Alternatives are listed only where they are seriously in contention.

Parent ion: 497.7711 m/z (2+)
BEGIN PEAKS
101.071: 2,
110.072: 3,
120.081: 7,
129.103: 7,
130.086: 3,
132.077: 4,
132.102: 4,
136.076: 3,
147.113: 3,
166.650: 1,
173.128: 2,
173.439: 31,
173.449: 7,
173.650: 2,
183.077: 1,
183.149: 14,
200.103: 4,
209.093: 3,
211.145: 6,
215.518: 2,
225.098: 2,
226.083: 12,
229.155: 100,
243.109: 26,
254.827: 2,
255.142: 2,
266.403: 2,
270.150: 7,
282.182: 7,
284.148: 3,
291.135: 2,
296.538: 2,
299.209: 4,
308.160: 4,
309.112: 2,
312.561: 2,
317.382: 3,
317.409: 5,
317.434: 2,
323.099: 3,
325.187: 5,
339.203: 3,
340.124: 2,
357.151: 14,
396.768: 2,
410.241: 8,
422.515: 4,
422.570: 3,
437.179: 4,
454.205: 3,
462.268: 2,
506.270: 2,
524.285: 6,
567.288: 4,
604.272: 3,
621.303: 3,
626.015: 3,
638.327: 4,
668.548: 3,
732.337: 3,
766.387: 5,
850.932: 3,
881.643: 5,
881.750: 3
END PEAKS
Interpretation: NQNPIAQPL [confident]
Modifications: none; Chemical formula: C43H71N13O14; Precursor error: +3.3 ppm; Explained intensity: 55%; Bonds covered: 7 of 8; Residues the ladder does not order: N1-Q2
Peak labels:
101.07  imm Q
132.10  y1
200.10  int. AQ
211.15  y2-H2O
225.10  b2-H2O
226.08  b2-NH3
229.16  y2
243.11  b2
282.18  int. PIA
325.19  int. NPI
339.20  y3-H2O
340.12  b3-NH3
357.15  b3
410.24  y4-H2O
437.18  b4-NH3
454.21  b4
567.29  b5
621.30  b6-NH3
638.33  b6
766.39  b7

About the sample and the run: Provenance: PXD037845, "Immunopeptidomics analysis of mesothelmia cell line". The biological source of the sample is Homo sapiens. Proteolytic digestion was not part of the sample preparation. Analysis was carried out on Orbitrap Fusion.